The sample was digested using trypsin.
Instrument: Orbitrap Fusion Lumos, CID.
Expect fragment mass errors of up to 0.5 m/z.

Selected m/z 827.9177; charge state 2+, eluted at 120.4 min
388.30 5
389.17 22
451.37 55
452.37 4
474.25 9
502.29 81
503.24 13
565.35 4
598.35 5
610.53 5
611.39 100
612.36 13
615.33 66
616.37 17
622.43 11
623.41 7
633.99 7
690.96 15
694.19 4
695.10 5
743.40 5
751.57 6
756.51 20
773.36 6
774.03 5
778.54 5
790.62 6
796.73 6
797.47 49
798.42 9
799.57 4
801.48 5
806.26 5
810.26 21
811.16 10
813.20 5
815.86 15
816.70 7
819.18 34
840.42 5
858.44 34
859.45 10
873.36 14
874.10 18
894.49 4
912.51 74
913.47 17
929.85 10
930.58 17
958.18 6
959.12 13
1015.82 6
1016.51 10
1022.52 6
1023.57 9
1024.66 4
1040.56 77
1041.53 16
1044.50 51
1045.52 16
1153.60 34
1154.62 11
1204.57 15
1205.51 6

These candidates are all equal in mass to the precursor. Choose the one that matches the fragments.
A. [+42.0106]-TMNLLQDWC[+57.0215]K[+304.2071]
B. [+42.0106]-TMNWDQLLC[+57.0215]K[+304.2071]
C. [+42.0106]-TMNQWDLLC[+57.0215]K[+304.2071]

A fits best. Matched b and y ions per candidate: 16 for A, 8 for B and 8 for C.

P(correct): 99%
Peak annotations: 389.17 b3, 451.37 y1, 452.37 y1 iso1, 474.25 a4, 502.29 b4, 503.24 b4 iso1, 598.35 b5-NH3, 611.39 y2, 612.36 y2 iso1, 615.33 b5, 616.37 b5 iso1, 633.99 y7^2, 690.96 y8^2, 743.40 b6, 756.51 y9^2, 797.47 y3, 798.42 y3 iso1, 819.18 precursor-H2O^2, 840.42 b7-H2O, 858.44 b7, 859.45 b7 iso1, 894.49 y4-H2O, 912.51 y4, 913.47 y4 iso1, 1016.51 a8, 1022.52 y5-H2O, 1023.57 y5-NH3, 1024.66 y5-NH3 iso1, 1040.56 y5, 1041.53 y5 iso1, 1044.50 b8, 1045.52 b8 iso1, 1153.60 y6, 1154.62 y6 iso1, 1204.57 b9, 1205.51 b9 iso1